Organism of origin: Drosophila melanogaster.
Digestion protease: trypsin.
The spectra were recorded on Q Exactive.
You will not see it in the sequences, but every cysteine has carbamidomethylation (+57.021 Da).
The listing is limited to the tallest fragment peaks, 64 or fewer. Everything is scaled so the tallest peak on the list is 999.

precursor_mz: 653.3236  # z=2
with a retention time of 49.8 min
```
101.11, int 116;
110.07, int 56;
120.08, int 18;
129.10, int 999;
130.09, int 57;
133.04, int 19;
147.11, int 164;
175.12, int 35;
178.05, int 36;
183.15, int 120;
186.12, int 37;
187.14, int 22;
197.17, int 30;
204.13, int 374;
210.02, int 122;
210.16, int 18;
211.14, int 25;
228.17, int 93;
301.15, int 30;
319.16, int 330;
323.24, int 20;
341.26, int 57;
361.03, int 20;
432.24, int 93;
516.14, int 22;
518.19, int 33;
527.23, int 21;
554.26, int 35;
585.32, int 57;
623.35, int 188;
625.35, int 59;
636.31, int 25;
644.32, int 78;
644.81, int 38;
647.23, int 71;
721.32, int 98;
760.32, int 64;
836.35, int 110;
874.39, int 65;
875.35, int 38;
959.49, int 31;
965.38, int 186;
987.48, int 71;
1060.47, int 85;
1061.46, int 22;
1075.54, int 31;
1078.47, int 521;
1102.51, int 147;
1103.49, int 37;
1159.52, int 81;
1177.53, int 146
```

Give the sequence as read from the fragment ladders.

Neutral precursor mass: 1304.633 Da, from m/z 653.3236 at charge 2+.

y ions: C-terminus first, starting mass water plus a proton (19.018):
y1 147.11: +128.09 = K
y2 204.13: +57.02 = G
y3 319.16: +115.03 = possibly D
y4 432.24: +113.08 = L/I
y6 721.32: +289.08 = maybe C(+57.02) + E; order not shown
y7 836.35: +115.03 = D
y8 965.38: +129.03 = E
y9 1078.47: +113.09 = L/I
y10 1177.53: +99.06 = V
From the end of the y ladder to the whole peptide (MH+): 128.11 = K

The b-ion series, read from the N-terminus, with a start of 1.007 (one proton):
b2 228.17: +227.16 = maybe K + V; order not shown
b3 341.26: +113.09 = L/I
b5 585.32: +244.06 = maybe D + E; order not shown
b7 874.39: +289.07 = maybe C(+57.02) + E; order not shown
b8 987.48: +113.09 = L/I
b9 1102.51: +115.03 = possibly D
b10 1159.52: +57.01 = G
The whole peptide (MH+ - H2O) lies 128.11 above the last b ion, matching K

From these steps alone: KVLED[gap 289.07]L[gap 115.03]GK. L stands for leucine or isoleucine, which have the same mass.

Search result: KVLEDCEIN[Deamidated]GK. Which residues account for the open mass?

- C[Carbamidomethyl]E: calculated 289.073, observed 289.07
- N[Deamidated]: calculated 115.027, observed 115.03
The peptide's calculated mass is 1304.628 Da.

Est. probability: 99%
Ions assigned:
m/z 129.10: y1-H2O+
m/z 1078.47: y9+
m/z 204.13: y2+
m/z 319.16: y3+
m/z 965.38: y8+
m/z 147.11: y1+
m/z 1102.51: b9+
m/z 1177.53: y10+
m/z 101.11: a1+
m/z 836.35: y7+
m/z 721.32: y6+
m/z 432.24: y4+
m/z 228.17: b2+
m/z 1060.47: y9-H2O+
m/z 1159.52: b10+
m/z 644.32: precursor-H2O++
m/z 987.48: b8+
m/z 874.39: b7+
m/z 130.09: y1-NH3+
m/z 585.32: b5+
m/z 341.26: b3+
m/z 644.81: precursor-NH3++
m/z 186.12: y2-H2O+
m/z 518.19: internal LEDC
m/z 959.49: a8+
m/z 301.15: y3-H2O+
m/z 211.14: b2-NH3+
m/z 323.24: b3-H2O+
m/z 133.04: imm(C(cam))
m/z 210.16: b2-H2O+